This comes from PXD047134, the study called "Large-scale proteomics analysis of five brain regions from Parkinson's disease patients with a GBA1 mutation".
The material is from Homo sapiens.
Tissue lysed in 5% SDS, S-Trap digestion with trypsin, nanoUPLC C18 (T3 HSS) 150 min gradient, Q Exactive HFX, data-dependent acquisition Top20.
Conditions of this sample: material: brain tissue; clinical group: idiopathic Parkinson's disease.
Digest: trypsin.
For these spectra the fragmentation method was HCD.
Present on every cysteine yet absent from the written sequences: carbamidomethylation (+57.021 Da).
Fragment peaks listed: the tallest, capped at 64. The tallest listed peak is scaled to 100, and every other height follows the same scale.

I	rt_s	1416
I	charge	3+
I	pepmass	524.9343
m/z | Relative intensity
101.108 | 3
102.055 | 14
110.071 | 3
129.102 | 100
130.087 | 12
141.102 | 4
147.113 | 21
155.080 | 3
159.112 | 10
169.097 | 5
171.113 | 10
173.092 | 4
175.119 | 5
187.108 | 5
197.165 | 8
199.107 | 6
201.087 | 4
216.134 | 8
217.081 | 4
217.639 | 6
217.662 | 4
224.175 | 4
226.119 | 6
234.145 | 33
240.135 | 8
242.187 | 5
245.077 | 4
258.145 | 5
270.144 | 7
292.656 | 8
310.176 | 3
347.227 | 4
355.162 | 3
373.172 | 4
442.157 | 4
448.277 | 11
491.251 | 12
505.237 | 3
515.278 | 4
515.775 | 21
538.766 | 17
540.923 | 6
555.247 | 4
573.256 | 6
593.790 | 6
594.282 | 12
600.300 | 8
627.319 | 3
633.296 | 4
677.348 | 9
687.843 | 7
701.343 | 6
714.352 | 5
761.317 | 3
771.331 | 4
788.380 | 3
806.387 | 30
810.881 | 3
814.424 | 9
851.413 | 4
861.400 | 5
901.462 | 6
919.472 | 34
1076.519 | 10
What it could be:
#1 TPAVQPQHSHESVR | 0.99
Theoretical neutral mass: 1571.7805 Da
Matched intensity: 20%
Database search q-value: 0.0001
Stretches of unproven order: V4-Q5, P6-Q7, H10-V13
Ions assigned:
| m/z | ion |
|---|---|
| 102.055 | E immonium |
| 110.071 | H immonium |
| 171.113 | a2 |
| 175.119 | y1 |
| 199.107 | b2 |
| 270.144 | b3 |
| 491.251 | y13+++ |
| 538.766 | y9++ |
| 593.790 | y10-H2O++ |
| 594.282 | y10-NH3++ |
| 627.319 | y5 |
| 687.843 | y12++ |
| 714.352 | y6 |
| 851.413 | y7 |
| 1076.519 | y9 |
Likely interfering peptide: KLENDTISK (2+, m/z 524.29): y1 147.113, y2 234.145, b2 242.187, y3 347.227, y4 448.277, b5 600.300, y6 677.348, b6 701.343, y7 806.387, b7 814.424, b8 901.462, y8 919.472